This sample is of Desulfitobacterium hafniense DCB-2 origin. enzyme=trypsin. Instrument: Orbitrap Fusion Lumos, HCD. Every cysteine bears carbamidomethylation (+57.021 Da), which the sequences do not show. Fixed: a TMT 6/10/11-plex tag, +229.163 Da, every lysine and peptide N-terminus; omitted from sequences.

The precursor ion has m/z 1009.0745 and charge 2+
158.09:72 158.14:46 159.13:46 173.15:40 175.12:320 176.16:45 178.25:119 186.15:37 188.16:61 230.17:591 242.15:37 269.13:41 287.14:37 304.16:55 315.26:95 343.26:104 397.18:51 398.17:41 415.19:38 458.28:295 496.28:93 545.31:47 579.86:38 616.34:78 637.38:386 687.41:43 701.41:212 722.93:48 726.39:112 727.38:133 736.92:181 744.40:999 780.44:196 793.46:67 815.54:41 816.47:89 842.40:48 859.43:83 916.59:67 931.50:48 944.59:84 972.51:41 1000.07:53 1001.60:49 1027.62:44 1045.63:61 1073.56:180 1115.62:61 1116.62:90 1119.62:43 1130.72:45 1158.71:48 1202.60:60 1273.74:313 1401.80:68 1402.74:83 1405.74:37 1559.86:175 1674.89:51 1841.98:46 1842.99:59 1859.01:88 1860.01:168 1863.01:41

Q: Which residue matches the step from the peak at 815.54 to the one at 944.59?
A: It works out to 129.05, which fits glutamate (E) (residue mass 129.04).

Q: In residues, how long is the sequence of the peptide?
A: Length: 13 residues.

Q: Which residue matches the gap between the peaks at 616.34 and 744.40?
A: The difference is 128.06, which corresponds to glutamine (Q), residue mass 128.06.

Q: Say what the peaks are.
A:
y1 +R	175.12
y2 +E	304.16
y4 +LQ	545.31
y5 +A	616.34
y6 +Q	744.40
y7 +D	859.43
y8 +I	972.51
y9 +T	1073.56
y10 +E	1202.60
y11 +K	1559.86
y11 2+	780.44
y12 +D	1674.89
b1 +I	343.26
b2 +D	458.28
b3 +K	815.54
b4 +E	944.59
b5 +T	1045.63
b6 +I	1158.71
b6 2+	579.86
b7 +D	1273.74
b7 2+	637.38
b8 +Q	1401.80
b8 2+	701.41
b9 2+ +A	736.92
b10 2+ +L	793.46
y1-NH3	158.09
y2-NH3	287.14
y3-NH3	415.19
y6-H2O	726.39
y6-NH3	727.38
y7-NH3	842.40
b5-H2O	1027.62
a1	315.26
a4	916.59
a6	1130.72
parent-H2O 2+	1000.07
int. LQ	242.15
cleaved tag	230.17

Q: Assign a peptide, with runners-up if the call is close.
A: IDKETIDQALQER, 99%

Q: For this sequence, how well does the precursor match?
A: From the calculated m/z, 1009.0701, an error of +4.3 ppm follows.

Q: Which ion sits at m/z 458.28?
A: The annotation at m/z 458.28 is b2, which stands for the first 2 residues (ID), charge 1+.